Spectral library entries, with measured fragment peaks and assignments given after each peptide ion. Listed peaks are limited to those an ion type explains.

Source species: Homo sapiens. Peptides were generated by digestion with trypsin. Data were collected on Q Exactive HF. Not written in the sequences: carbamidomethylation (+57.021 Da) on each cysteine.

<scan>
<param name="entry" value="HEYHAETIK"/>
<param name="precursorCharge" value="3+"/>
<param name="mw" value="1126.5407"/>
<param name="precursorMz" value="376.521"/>
<mz_values>84.0816 86.0969 110.0716 129.1024 130.0861 147.1134 267.1086 284.1194 319.6366 384.1589 412.1602 425.6776 430.1687 434.6816</mz_values>
<intensity_values>71 43 100 29 62 30 28 60 18 28 19 24 26 23</intensity_values>
<label>"imm. K-NH3" "imm. L/I" "imm. H" "y1-H2O" "y1-NH3" "y1" "b2" "b4++" "b5++" "b6++" "b3-H2O" "b7-H2O++" "b3" "b7++"</label>
</scan>
Confidence in the match: very strong